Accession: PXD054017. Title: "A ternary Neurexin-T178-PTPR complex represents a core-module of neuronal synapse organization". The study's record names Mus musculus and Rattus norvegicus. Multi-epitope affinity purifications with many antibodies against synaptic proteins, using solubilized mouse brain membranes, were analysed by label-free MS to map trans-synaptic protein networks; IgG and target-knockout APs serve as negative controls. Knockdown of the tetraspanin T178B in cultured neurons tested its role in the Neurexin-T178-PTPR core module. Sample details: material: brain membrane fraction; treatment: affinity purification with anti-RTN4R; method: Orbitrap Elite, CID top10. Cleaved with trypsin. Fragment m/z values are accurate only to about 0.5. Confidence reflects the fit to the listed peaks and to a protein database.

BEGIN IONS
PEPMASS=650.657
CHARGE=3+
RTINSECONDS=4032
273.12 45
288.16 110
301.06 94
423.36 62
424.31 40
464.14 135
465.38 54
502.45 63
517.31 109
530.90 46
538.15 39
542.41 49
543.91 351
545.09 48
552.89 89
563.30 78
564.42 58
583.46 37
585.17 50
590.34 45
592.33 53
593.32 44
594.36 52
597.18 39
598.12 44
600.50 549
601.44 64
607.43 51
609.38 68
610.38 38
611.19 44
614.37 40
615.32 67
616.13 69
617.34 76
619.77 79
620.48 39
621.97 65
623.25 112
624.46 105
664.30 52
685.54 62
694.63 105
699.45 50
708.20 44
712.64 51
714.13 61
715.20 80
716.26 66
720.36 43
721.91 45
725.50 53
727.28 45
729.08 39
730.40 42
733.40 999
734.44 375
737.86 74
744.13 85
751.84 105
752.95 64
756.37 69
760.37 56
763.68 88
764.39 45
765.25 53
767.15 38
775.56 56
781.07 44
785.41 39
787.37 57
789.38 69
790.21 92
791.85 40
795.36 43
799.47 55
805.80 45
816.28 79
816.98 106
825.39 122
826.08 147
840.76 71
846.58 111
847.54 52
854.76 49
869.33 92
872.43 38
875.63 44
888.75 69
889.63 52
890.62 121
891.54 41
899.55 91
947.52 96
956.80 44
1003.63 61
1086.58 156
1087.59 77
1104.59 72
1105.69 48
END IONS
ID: NWYVTPEITITDNDLR [0.99]
PTMs: none | Chemical formula: C87H132N22O29 | Cleavages seen: 10 of 15 | Stretches of unproven order: N1-W2, P6-E7, T11-D12, N13-D14, L15-R16
Fragment assignments: 733.40 is y6 | 600.50 is b10-H2O^2 | 734.44 is y6+i | 543.91 is b9-H2O^2 | 1086.58 is b9-H2O | 464.14 is b3 | 825.39 is y14^2 | 890.62 is b7 | 846.58 is y7 | 288.16 is y2 | 517.31 is y4 | 694.63 is y12^2 | 947.52 is y8 | 301.06 is b2 | 552.89 is b9^2 | 744.13 is y13^2 | 563.30 is b4 | 1087.59 is b9-H2O+i | 1104.59 is b9 | 1003.63 is b8 | 847.54 is y7+i | 664.30 is b5 | 1105.69 is b9+i | 891.54 is b7+i